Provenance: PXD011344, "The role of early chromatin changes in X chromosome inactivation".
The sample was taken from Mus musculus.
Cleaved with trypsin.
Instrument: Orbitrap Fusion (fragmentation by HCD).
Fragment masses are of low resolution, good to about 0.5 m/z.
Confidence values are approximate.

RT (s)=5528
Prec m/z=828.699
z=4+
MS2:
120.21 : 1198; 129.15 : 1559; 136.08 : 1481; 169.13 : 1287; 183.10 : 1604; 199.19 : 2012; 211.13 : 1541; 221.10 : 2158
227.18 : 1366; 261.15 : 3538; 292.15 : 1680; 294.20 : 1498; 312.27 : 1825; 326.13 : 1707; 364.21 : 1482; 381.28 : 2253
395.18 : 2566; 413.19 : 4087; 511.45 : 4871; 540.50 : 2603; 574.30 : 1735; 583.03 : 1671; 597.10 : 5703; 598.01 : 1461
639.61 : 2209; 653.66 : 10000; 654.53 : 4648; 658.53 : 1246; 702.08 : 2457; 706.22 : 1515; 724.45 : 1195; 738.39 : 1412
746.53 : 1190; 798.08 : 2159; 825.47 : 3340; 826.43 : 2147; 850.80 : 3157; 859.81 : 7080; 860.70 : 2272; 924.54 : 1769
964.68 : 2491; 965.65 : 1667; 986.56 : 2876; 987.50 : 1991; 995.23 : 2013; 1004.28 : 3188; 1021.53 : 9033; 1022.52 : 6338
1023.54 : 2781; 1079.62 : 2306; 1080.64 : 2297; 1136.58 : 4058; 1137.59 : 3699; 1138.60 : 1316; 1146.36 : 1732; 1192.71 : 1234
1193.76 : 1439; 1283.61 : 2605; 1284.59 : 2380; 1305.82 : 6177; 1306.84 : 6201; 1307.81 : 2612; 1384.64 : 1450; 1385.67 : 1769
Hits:
1. LIKDRPAAVDLLPPMSPLTFDPVSEEVYAK [99%]
Modifications: none; Formula: C152H243N35O45S; Explained intensity: 66%; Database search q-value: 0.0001; Precursor neutral mass: 3310.767 Da
Ions assigned: 653.66 is b12++, 1021.53 is y9, 859.81 is b16++, 1022.52 is y9 13C, 1306.84 is b12 13C, 1305.82 is b12, 597.10 is b11++, 511.45 is y9++, 413.19 is y7++, 1136.58 is y10, 1137.59 is y10 13C, 825.47 is y7, 1004.28 is y18++, 986.56 is y27+++, 1283.61 is y11, 540.50 is b10++, 964.68 is b9 or b18++, 702.08 is b13++, 1284.59 is y11 13C, 1079.62 is b10, 381.28 is y3, 798.08 is y14++, 826.43 is y7 13C, 199.19 is a2, 924.54 is y8, 1146.36 is b21++, 129.15 is y1-H2O, 364.21 is y3-NH3, 136.08 is Imm-Y, 1384.64 is y12, 738.39 is y6, 227.18 is b2, 1192.71 is b11, 120.21 is Imm-F